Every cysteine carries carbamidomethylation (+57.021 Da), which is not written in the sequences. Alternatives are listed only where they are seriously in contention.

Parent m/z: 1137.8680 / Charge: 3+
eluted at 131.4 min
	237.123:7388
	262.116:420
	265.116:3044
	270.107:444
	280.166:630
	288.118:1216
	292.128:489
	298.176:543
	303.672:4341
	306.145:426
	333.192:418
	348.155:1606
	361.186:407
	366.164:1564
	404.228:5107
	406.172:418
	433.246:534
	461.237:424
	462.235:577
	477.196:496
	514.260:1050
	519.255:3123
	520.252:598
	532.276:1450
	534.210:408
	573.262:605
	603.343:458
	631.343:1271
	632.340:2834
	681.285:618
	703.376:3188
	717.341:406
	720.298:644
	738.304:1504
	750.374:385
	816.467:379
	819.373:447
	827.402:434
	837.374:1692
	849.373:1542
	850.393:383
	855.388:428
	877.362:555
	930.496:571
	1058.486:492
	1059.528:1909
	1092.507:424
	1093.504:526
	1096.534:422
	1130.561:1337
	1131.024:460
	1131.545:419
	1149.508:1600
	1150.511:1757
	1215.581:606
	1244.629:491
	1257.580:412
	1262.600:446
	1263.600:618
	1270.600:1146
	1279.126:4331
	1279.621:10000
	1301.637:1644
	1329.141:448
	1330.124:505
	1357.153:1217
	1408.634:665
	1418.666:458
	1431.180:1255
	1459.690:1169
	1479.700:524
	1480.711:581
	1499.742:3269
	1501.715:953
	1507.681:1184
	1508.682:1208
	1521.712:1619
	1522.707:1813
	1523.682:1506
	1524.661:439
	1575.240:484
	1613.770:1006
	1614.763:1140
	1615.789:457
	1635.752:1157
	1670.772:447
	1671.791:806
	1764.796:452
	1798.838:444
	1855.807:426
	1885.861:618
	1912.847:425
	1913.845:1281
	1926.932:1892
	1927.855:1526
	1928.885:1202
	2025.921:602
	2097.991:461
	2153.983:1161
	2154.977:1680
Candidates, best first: unknown
Observed mass: 3410.582 Da

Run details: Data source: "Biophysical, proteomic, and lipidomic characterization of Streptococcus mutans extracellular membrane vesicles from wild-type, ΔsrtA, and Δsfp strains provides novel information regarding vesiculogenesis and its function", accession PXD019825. The sample was sourced from Streptococcus mutans serotype C. Sample details: material: cytoplasmic membrane; medium: Terleckyj defined medium; genotype: wild type. Digestion of the proteins employed trypsin. Which instrument? Q Exactive HF.